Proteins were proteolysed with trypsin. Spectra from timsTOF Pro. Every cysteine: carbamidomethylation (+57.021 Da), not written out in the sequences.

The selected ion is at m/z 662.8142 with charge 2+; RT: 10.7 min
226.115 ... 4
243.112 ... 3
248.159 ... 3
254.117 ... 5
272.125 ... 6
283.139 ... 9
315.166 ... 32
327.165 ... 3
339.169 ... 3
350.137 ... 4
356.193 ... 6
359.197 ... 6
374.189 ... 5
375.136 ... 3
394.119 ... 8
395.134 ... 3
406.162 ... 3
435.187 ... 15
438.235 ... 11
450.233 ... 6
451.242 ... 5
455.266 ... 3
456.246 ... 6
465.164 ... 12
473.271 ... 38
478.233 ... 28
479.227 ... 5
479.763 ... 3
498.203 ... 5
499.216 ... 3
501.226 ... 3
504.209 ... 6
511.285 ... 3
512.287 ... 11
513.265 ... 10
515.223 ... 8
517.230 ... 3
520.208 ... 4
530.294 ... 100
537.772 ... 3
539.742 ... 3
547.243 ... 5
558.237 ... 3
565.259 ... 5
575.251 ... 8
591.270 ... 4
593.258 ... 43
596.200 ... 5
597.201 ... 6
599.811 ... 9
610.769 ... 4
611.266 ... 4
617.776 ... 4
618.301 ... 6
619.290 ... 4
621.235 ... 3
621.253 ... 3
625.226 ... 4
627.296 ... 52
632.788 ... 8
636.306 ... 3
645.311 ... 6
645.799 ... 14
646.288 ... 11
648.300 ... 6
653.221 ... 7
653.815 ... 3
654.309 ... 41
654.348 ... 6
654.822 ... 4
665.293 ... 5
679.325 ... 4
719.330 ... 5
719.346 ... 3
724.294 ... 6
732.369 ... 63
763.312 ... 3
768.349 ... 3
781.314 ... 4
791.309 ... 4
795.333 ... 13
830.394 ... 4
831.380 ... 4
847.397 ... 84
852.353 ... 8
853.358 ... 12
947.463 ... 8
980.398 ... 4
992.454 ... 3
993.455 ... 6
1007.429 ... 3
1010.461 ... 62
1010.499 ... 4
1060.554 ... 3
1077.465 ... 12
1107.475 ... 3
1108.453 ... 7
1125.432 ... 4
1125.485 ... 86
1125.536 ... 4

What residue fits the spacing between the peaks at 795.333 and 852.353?
Here the gap is 57.020, a match for glycine (G) with its residue mass of 57.021.

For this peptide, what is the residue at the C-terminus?
K = lysine.

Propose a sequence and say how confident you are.
AKDYDAMGPQTK, 0.99

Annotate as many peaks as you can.
- y2, 248.159
- y4, 473.271
- y5, 530.294
- y7, 732.369
- y8, 847.397
- y9, 1010.461
- y10, 1125.485
- y11++, 627.296
- b3, 315.166
- b4, 478.233
- b5, 593.258
- b7, 795.333
- b8, 852.353
- b10, 1077.465
- y4-H2O, 455.266
- y4-NH3, 456.246
- y5-H2O, 512.287
- y5-NH3, 513.265
- y9-H2O, 992.454
- y10-H2O, 1107.475
- y10-NH3, 1108.453
- b5-H2O, 575.251
- b6-H2O, 646.288
- a4, 450.233
- a5, 565.259
- p-H2O++, 653.815
- int(GPQ), 283.139
- int(PQT), 327.165
- int(YDA), 350.137
- int(DYDA), 465.164